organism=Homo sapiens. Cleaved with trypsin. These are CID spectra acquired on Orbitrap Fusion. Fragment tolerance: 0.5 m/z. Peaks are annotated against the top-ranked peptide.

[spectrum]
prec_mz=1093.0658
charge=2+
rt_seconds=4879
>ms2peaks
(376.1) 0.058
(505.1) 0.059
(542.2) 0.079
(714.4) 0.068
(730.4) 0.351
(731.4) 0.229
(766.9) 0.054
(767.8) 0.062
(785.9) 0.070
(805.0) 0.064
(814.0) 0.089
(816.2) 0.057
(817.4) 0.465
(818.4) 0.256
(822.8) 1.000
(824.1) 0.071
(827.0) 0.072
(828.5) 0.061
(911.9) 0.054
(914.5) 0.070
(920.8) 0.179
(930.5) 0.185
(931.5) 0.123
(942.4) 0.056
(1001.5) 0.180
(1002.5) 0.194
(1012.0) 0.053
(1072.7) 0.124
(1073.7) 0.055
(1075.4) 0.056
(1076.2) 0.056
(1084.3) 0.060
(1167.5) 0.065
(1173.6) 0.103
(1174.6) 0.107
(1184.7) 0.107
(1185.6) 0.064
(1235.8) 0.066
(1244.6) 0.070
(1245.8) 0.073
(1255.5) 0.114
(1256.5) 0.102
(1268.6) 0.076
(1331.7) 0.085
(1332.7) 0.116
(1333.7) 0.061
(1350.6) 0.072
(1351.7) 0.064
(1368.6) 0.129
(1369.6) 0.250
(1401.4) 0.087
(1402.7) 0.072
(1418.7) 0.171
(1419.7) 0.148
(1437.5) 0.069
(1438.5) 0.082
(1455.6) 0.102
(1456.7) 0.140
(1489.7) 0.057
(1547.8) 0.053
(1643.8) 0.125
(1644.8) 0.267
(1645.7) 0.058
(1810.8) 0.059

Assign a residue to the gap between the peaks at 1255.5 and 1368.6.
The spacing comes out at 113.1. That corresponds to leucine or isoleucine (L/I), residue mass 113.1.

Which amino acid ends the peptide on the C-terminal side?
The residue is lysine (K).

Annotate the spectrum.
822.8 -> y15++ | 817.4 -> y5 | 730.4 -> y4 | 818.4 -> y5 isotope | 930.5 -> y6 | 1001.5 -> y7 | 920.8 -> y17++ | 1418.7 -> y12 | 1419.7 -> y12 isotope | 1368.6 -> b15 | 1643.8 -> y15 | 1072.7 -> y8 | 931.5 -> y6 isotope | 1255.5 -> b14 | 1184.7 -> b13 | 1173.6 -> y9 | 1455.6 -> b16 | 1256.5 -> b14 isotope | 1331.7 -> y11 | 542.2 -> b5 | 1350.6 -> b15-H2O | 1244.6 -> y10 | 1185.6 -> b13 isotope | 1351.7 -> b15-H2O isotope | 376.1 -> y1 | 1489.7 -> y13 | 1073.7 -> y8 isotope

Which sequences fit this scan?
TDEPVPGASSATAALSPQEK[TMT6plex]
ID confidence: 99%

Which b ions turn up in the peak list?
b5, b13, b14, b15 and b16.

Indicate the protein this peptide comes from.
Tensin-1 (TNS1, Q9HBL0), residues 543 to 562.